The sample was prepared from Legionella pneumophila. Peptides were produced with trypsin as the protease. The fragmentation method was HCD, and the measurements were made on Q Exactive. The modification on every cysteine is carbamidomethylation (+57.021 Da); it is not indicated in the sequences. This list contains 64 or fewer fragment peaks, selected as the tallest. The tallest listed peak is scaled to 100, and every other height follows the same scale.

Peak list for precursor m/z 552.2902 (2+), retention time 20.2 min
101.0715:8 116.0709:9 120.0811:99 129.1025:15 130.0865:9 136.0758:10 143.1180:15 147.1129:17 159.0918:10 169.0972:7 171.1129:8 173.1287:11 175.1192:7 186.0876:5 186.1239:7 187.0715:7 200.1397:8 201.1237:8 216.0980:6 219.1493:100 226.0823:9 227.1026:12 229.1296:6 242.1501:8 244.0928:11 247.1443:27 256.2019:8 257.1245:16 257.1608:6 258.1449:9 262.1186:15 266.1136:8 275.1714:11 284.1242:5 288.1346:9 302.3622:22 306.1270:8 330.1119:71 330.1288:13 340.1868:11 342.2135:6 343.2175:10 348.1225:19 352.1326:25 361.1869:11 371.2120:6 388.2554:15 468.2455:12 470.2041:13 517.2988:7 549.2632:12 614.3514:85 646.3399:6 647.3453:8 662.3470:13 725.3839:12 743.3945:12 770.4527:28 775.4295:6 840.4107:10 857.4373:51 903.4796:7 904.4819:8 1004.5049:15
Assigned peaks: y(1) at 147.1129, y(2) at 275.1714, y(3) at 388.2554, y(4) at 517.2988, y(5) at 614.3514, y(6) at 743.3945, y(7) at 857.4373, y(8) at 1004.5049, b(2) at 247.1443, b(3) at 361.1869, y(1)-18 at 129.1025, y(1)-17 at 130.0865, y(2)-18 at 257.1608, y(2)-17 at 258.1449, y(6)-18 at 725.3839, y(7)-17 at 840.4107, a(2) at 219.1493, internal NQ[+0.9840]-28 at 216.0980, internal Q[+0.9840]P at 227.1026, internal IQ at 242.1501, internal NQ[+0.9840] at 244.0928, internal FN at 262.1186, internal PEI at 340.1868, internal PEIQ at 468.2455, imm. Q at 101.0715, imm. F at 120.0811
Potential peptides: {"VFNQ[+0.9840]PEIQK": "confident"}
Mods: deamidation on Q4
Molecular formula: C50H78N12O16
Calculated mass: 1102.5659 Da
Error: -0.0 ppm
Share of listed intensity explained: 57%
Order not shown by the fragments: none